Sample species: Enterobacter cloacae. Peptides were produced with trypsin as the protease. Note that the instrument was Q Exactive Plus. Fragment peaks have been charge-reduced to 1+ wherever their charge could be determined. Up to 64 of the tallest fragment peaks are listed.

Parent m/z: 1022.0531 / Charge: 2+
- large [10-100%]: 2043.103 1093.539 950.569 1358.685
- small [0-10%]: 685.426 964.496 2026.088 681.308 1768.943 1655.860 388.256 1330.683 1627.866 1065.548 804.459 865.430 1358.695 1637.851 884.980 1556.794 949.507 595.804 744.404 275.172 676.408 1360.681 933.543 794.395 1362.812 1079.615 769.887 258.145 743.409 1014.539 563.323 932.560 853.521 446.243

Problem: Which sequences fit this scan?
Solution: {"TGNRHDLAVEPPAPTVLQK": "99%"}

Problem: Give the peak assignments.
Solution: y2 (275.172), y3 (388.256), y6 (685.426), y8 (853.521), y9 (950.569), y10 (1079.615), y13 (1362.812), b6 (681.308), b7 (794.395), b8 (865.430), b9 (964.496), b10 (1093.539), b11^2 (595.804), b13 (1358.685), b15 (1556.794), b16 (1655.860), b17 (1768.943), b17^2 (884.980), y2-NH3 (258.145), y9-H2O (932.560), y9-NH3 (933.543), b15-H2O^2 (769.887), b16-H2O (1637.851), a10 (1065.548), a13 (1330.683), a16 (1627.866), prec (2043.103), internal PPAPTV (563.323)